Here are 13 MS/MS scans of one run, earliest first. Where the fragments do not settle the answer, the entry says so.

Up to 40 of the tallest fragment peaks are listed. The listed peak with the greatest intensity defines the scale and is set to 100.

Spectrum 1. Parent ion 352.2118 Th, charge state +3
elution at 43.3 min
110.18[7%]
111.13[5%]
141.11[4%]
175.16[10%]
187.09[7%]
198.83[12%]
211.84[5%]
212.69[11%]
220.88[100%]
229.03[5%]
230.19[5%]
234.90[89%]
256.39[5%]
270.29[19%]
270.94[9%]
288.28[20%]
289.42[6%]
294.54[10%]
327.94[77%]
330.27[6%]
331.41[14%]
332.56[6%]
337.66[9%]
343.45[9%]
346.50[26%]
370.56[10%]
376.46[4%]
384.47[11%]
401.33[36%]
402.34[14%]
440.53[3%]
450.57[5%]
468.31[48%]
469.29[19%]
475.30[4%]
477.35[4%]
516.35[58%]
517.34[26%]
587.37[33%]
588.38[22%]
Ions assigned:
mz,ion
110.18,immonium H
175.16,y1
234.90,b2²⁺
270.29,b3²⁺ or y2-H2O
288.28,y2
294.54,y5²⁺
327.94,b4²⁺
346.50,precursor-H2O³⁺
384.47,b5²⁺
401.33,y3
468.31,b2
469.29,b2 iso1
516.35,y4
517.34,y4 iso1
587.37,y5
Suggested sequence: [TMT6plex]-THADILR
Match confidence: 99%

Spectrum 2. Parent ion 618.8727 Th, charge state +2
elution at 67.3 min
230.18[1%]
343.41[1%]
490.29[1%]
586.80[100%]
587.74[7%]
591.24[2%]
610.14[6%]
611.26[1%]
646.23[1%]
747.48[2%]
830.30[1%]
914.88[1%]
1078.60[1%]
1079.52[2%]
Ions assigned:
mz,ion
610.14,precursor-H2O²⁺
Suggested sequence: [TMT6plex]-LM[Oxidation]GVTNK[TMT6plex]
Match confidence: 90%

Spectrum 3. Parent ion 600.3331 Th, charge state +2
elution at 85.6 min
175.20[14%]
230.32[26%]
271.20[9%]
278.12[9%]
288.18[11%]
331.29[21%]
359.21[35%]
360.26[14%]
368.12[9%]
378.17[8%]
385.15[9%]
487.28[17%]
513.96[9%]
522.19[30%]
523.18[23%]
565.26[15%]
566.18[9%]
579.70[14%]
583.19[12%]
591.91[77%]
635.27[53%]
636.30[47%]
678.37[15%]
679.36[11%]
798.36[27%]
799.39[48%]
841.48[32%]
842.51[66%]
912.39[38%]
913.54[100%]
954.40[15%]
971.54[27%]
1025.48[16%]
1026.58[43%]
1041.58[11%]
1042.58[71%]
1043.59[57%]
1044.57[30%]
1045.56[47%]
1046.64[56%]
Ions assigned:
mz,ion
175.20,y1
271.20,y2-NH3
288.18,y2
359.21,b1
385.15,y3-NH3
522.19,b2
565.26,y4
635.27,b3
678.37,y5
798.36,b4
841.48,y6
912.39,b5
1025.48,b6
Suggested sequence: [TMT6plex]-EYLYNLR
Match confidence: 99%

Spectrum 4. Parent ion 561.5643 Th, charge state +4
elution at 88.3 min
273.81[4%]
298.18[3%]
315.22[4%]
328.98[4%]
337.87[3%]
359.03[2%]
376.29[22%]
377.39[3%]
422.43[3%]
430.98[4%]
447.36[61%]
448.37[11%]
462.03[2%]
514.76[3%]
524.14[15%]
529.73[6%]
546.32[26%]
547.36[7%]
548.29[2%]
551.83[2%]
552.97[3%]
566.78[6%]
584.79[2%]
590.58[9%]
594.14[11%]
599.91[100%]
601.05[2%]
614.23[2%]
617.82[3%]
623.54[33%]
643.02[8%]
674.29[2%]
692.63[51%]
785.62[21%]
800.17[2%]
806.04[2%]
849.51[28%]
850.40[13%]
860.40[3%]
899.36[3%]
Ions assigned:
mz,ion
273.81,y3²⁺
337.87,y4²⁺
376.29,y1
377.39,y1 iso1
430.98,y5²⁺
447.36,y2
448.37,y2 iso1
546.32,y3
547.36,y3 iso1
594.14,b3
599.91,y8-H2O²⁺ or b13³⁺
643.02,b9²⁺
674.29,y4
692.63,b10²⁺
785.62,b11²⁺
849.51,b12²⁺
860.40,y5
Suggested sequence: [TMT6plex]-NHLTGQFQEVWQVAK[TMT6plex]
Match confidence: 99%

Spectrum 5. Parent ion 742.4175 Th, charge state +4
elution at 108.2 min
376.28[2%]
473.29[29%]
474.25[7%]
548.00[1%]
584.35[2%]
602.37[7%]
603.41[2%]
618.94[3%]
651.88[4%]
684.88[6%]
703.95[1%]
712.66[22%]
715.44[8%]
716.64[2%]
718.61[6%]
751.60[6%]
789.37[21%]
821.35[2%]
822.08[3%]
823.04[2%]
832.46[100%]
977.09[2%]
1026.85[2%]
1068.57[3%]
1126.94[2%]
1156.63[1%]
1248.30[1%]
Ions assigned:
mz,ion
376.28,y1
473.29,y2
474.25,y2 iso1
602.37,y3
603.41,y3 iso1
618.94,b12³⁺
651.88,b13³⁺
684.88,b14³⁺
712.66,b15-H2O³⁺
715.44,y4
751.60,b16³⁺
789.37,b17³⁺
821.35,b10²⁺
832.46,b18³⁺
Suggested sequence: [TMT6plex]-EHPDGK[TMT6plex]DYLQPDVVTVLEPK[TMT6plex]
Match confidence: 90%

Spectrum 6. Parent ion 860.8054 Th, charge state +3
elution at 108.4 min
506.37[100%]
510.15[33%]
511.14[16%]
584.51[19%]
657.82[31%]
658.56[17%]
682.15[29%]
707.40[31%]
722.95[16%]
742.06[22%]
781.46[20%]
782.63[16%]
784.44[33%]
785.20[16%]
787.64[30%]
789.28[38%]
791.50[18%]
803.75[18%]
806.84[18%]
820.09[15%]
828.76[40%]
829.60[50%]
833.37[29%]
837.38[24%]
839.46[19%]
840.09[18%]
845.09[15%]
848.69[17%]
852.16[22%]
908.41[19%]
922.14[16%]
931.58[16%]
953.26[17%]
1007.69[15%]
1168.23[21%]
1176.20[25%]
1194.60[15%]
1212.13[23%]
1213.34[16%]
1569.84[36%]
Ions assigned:
mz,ion
506.37,b5²⁺
584.51,y10²⁺ or b7²⁺
657.82,b8²⁺
707.40,y12²⁺ or b9²⁺
787.64,b10²⁺
837.38,b11²⁺
908.41,y8
953.26,b13-H2O²⁺
1007.69,y9
1569.84,y14
Suggested sequence: [TMT6plex]-VLK[TMT6plex]PDGVFVC[Carbamidomethyl]VSYGQPSNR
Match confidence: 90%

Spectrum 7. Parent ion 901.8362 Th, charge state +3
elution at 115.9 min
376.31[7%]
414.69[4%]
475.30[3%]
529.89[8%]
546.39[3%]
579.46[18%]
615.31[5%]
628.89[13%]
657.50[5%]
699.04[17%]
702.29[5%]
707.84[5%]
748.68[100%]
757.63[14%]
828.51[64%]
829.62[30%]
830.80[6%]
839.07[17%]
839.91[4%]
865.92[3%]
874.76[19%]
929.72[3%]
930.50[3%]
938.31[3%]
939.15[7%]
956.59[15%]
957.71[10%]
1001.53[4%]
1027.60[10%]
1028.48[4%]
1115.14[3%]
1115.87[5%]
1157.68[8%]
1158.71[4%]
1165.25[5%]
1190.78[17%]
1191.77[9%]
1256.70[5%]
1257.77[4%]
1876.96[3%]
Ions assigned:
mz,ion
376.31,y1
414.69,y6²⁺
475.30,y2
529.89,b9²⁺
546.39,y3
579.46,b10²⁺
615.31,b4
628.89,b11²⁺
699.04,b13-H2O²⁺
702.29,b5
707.84,b13²⁺
748.68,b14-H2O²⁺
757.63,b14²⁺
828.51,y6
829.62,y6 iso1
839.07,b15²⁺
874.76,b16²⁺
929.72,b17-H2O²⁺
956.59,y7
957.71,y7 iso1
1027.60,y8
1028.48,y8 iso1
1115.14,b21²⁺
1157.68,b10
1158.71,b10 iso1
1190.78,y9
1191.77,y9 iso1
1256.70,b11
1257.77,b11 iso1
Suggested sequence: [TMT6plex]-SQVASPMAGVVGTVYAQPGQAVK[TMT6plex]
Match confidence: 99%

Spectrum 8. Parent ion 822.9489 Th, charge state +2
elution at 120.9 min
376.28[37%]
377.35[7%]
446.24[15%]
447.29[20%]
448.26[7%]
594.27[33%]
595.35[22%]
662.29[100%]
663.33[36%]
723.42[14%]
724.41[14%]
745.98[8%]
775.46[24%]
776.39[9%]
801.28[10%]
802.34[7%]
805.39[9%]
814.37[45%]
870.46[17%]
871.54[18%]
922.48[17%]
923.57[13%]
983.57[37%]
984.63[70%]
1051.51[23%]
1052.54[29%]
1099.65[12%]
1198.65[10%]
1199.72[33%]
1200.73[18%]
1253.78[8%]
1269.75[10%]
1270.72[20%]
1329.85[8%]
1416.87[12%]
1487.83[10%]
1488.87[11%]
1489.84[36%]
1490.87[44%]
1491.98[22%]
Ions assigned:
mz,ion
376.28,y1
377.35,y1 iso1
446.24,b2
447.29,y2
448.26,y2 iso1
594.27,y3
662.29,b4
663.33,b4 iso1
723.42,y4
775.46,b5
776.39,b5 iso1
814.37,precursor-H2O²⁺
870.46,y5
922.48,b6
923.57,b6 iso1
983.57,y6
1051.51,b7
1198.65,b8
1199.72,y8
1200.73,y8 iso1
1269.75,b9
Suggested sequence: [TMT6plex]-SETDLFEFAK[TMT6plex]
Match confidence: 99%

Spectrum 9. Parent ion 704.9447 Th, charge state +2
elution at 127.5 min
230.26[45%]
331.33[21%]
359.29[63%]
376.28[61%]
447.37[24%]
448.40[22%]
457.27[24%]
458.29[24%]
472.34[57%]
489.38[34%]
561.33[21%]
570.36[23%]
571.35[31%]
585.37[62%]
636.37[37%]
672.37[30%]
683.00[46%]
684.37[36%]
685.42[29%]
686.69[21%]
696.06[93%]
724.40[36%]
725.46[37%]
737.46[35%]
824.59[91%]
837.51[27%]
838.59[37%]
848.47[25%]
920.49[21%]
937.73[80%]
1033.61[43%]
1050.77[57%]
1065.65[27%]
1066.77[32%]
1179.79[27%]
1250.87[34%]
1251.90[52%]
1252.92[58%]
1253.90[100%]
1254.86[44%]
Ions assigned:
mz,ion
331.33,a1
359.29,b1
376.28,y1
472.34,b2
489.38,y2
585.37,b3
636.37,y3
672.37,b4
696.06,precursor-H2O²⁺
737.46,y4
824.59,y5
920.49,b6
937.73,y6
1033.61,b7
1050.77,y7
Suggested sequence: [TMT6plex]-EILSTFLK[TMT6plex]
Match confidence: 99%

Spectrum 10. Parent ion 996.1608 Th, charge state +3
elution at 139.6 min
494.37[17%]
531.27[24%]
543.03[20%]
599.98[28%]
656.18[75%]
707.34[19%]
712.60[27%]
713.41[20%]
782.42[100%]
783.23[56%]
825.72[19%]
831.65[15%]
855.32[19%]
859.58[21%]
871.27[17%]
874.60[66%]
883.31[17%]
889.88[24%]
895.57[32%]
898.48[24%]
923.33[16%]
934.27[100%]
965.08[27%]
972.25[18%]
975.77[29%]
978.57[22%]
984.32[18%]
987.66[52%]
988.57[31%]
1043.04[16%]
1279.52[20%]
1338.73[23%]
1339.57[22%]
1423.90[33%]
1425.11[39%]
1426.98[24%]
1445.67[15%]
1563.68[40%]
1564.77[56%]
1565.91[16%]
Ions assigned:
mz,ion
494.37,b7²⁺
531.27,y4-NH3
543.03,b8²⁺
656.18,b10²⁺
712.60,b11²⁺
782.42,y6
783.23,y6 iso1
874.60,b6
895.57,y17²⁺
987.66,b7
988.57,b7 iso1
1338.73,y12
1339.57,y12 iso1
1423.90,b11
1563.68,y15
Suggested sequence: [TMT6plex]-LNEC[Carbamidomethyl]GALPLILPGAPTEGDGM[Oxidation]SNMQR
Match confidence: 35%
Other possibilities: [TMT6plex]-LNEC[Carbamidomethyl]GALPLILPGAPTEGDGMSNM[Oxidation]QR, probability 25%; anything else, probability 40%
Same sequence; the site is what is uncertain.

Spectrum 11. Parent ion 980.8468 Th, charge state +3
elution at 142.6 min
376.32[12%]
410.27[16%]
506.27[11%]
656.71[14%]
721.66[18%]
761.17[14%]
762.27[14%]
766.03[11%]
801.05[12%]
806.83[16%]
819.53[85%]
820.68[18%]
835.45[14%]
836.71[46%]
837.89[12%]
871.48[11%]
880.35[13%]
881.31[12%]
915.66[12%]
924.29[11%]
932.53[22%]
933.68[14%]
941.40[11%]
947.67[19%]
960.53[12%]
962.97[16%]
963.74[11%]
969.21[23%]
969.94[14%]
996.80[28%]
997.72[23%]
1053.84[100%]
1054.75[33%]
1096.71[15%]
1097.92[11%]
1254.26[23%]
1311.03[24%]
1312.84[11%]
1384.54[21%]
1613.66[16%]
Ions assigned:
mz,ion
410.27,b2-H2O
506.27,y4
801.05,b15²⁺
836.71,b16²⁺
880.35,b17²⁺
1053.84,b21²⁺
Suggested sequence: [TMT6plex]-TPVVTTNESAASAAAASSGGFSGALALFR
Match confidence: 60%
Other possibilities: anything else, probability 40%

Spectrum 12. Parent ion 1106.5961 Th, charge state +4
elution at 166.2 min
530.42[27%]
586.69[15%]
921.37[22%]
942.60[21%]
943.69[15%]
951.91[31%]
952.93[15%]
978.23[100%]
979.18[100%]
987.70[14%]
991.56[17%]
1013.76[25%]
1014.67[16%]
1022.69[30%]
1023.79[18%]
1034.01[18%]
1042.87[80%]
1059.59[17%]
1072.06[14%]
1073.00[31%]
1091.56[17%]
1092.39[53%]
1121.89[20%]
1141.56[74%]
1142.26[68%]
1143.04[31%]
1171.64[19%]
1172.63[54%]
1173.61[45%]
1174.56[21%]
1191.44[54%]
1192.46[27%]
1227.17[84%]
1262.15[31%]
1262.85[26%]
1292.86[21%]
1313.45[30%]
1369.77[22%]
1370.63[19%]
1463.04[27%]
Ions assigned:
mz,ion
530.42,b8²⁺
978.23,y16²⁺
1022.69,b18²⁺
1059.59,b8
1072.06,b19²⁺
1091.56,y18²⁺
1121.89,b20²⁺
1141.56,y19²⁺
1172.63,b9
1173.61,b9 iso1
1262.15,y22²⁺
Suggested sequence: [TMT6plex]-DVTGTENLISQLDANTAAVVVQNPTVFGHVIDM[Oxidation]APLAK[TMT6plex]
Match confidence: 60%
Other possibilities: anything else, probability 40%

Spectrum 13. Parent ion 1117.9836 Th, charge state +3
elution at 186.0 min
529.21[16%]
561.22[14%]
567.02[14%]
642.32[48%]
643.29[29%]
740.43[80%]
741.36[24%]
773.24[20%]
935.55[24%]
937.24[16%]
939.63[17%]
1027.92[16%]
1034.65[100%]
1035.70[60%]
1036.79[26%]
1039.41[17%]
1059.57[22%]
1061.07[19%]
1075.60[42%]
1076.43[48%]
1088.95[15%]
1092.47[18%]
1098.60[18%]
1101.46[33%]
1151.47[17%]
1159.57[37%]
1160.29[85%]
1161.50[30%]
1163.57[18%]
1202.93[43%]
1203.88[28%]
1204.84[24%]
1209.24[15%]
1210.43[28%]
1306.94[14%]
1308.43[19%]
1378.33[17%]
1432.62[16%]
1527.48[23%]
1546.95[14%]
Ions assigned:
mz,ion
529.21,b3
642.32,b4
740.43,y6
741.36,y6 iso1
935.55,b7
1034.65,b8
1035.70,b8 iso1
1059.57,y9
1075.60,y19²⁺
1159.57,y21²⁺
1202.93,b10
1203.88,b10 iso1
1209.24,y22²⁺
1306.94,b23²⁺
Suggested sequence: [TMT6plex]-LSVIPPVVPAPPAEPLPLYLATM[Oxidation]PLQLNR
Match confidence: 90%

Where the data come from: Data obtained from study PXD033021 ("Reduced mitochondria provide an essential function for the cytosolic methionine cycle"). The sample under study is from Paratrimastix pyriformis. The study maps the subcellular proteome of the free-living anaerobic flagellate Paratrimastix pyriformis, which has reduced mitochondria, using LOPIT. Differential centrifugation fractions were TMT-labelled, pooled into one multiplex and split into high-pH reversed-phase fractions, to assign proteins to organelles including those of one-carbon folate metabolism. Experimental condition: material: cells; tmt channels: differential centrifugation subcellular fractions (LOPIT). Protein cleavage by trypsin. Fragment spectra were generated by CID and measured on Orbitrap Fusion. Low-resolution MS/MS; allow 0.5 m/z on fragment masses.